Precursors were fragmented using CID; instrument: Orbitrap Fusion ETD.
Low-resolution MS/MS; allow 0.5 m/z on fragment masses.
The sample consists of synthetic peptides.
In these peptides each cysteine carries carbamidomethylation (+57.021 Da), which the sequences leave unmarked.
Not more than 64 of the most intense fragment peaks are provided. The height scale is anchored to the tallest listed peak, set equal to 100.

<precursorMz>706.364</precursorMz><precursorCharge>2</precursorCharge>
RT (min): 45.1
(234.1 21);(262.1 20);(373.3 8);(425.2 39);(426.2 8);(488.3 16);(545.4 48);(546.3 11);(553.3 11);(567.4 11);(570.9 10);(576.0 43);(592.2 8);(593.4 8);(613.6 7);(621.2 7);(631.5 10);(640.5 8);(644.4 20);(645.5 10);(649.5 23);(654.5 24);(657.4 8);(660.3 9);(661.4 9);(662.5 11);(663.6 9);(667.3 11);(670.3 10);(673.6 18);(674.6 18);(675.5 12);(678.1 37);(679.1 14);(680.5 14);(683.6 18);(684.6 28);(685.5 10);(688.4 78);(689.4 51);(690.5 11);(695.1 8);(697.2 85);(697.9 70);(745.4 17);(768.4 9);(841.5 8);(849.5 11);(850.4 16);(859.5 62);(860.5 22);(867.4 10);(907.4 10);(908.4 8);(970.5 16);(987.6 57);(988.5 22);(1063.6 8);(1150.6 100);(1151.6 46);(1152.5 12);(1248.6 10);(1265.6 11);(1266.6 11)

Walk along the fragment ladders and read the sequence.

The precursor m/z of 706.364 at charge 2+ translates to a neutral mass of 1410.713 Da.

y ladder as read from the C-terminus, with water plus a proton (19.018) as the base:
y? 373.3: +354.3 = residues left unassigned
y? 488.3: +115.0 = D
y? 545.4: +57.1 = G
y? 644.4: +99.0 = V
y? 745.4: +101.0 = T
y? 859.5: +114.1 = N
y? 987.6: +128.1 = K/Q
y? 1150.6: +163.0 = Y
Remainder from the last y ion to MH+: 261.1 = a gap consistent with C(+57.02) + T, or F + N, or M(+15.99) + N

For the b series, read from the N-terminus and start from a proton (1.007):
b2 262.1: +261.1 = a gap consistent with C(+57.02) + T, or F + N, or M(+15.99) + N
b3 425.2: +163.1 = Y
b4 553.3: +128.1 = K/Q
b5 667.3: +114.0 = N
b6 768.4: +101.1 = T
b7 867.4: +99.0 = V
b? 1265.6: +398.2 = residues left unassigned
Subtracting water and the last b ion from MH+: 128.1 = K/Q

From b 1265.6, y 373.3 and the neutral mass: 226.2 = a gap consistent with E + P, or L/I + L/I

Together the steps give [gap 261.1]Y(K/Q)NTVGD[gap 226.2](K/Q), with each open stretch written as its mass.

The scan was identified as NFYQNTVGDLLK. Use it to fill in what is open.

NF weighs 261.111, for the gap of 261.1.
LL weighs 226.168, for the gap of 226.2.
Whole peptide: calculated 1410.714 Da, measured 1410.713.

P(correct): 99%
Fragment matches:
m/z 373.3: y3
m/z 488.3: y4
m/z 545.4: y5
m/z 644.4: y6
m/z 745.4: y7
m/z 859.5: y8
m/z 987.6: y9
m/z 1150.6: y10
m/z 576.0: y10++
m/z 649.5: y11++
m/z 262.1: b2
m/z 425.2: b3
m/z 553.3: b4
m/z 667.3: b5
m/z 768.4: b6
m/z 867.4: b7
m/z 1265.6: b11
m/z 841.5: y8-H2O
m/z 970.5: y9-NH3
m/z 849.5: b7-H2O
m/z 850.4: b7-NH3
m/z 907.4: b8-NH3
m/z 1248.6: b11-NH3
m/z 234.1: a2
m/z 697.2: precursor-H2O++
m/z 426.2: b3 13C
m/z 546.3: y5 13C
m/z 645.5: y6 13C
m/z 860.5: y8 13C
m/z 988.5: y9 13C
m/z 1151.6: y10 13C
m/z 1266.6: b11 13C